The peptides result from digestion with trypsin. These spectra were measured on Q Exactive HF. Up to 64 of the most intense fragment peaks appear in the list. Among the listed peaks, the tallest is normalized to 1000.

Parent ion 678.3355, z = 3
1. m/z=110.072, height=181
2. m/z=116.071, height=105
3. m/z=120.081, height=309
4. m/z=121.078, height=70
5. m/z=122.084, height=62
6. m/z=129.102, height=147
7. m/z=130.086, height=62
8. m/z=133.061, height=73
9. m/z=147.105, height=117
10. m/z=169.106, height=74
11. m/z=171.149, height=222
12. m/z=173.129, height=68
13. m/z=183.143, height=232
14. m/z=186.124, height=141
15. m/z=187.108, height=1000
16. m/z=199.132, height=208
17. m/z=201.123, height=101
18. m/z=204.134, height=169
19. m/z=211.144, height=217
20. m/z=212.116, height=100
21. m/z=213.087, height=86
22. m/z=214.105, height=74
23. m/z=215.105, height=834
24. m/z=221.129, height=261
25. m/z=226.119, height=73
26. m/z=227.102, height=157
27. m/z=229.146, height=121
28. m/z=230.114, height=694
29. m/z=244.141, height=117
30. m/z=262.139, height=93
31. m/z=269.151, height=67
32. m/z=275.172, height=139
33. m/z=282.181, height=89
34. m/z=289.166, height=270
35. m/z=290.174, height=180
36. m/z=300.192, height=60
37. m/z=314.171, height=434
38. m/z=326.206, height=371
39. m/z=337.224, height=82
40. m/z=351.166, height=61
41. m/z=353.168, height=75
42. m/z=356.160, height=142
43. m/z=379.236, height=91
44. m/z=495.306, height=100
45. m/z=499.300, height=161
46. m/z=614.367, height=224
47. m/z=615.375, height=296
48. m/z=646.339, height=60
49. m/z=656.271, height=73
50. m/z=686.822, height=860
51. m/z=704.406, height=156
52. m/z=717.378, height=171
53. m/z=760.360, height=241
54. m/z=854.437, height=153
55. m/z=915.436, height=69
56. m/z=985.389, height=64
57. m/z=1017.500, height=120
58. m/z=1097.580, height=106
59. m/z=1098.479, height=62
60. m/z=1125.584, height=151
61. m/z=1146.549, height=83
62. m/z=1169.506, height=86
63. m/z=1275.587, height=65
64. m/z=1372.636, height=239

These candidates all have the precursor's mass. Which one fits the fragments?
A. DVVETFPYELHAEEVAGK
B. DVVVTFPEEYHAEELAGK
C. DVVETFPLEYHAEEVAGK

DVVVTFPEEYHAEELAGK, candidate B.

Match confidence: secure, 99%
Annotation: 187.11 [a2] | 686.82 [y12++] | 215.11 [b2] | 314.17 [b3] | 120.08 [Imm-F] | 760.36 [y13++] | 1372.64 [y12] | 110.07 [Imm-H] | 717.38 [y7] | 204.13 [y2] | 227.10 [PE internal] | 854.44 [y8] | 129.10 [y1-H2O] | 186.12 [y2-H2O] | 275.17 [y3] | 1017.50 [y9] | 201.12 [VT internal] | 282.18 [VVT-H2O internal] | 1146.55 [y10] | 656.27 [PEEYH internal] | 915.44 [b16++] | 173.13 [VT-CO internal] | 1275.59 [y11] | 130.09 [y1-NH3] | 646.34 [y6] | 300.19 [VVT internal]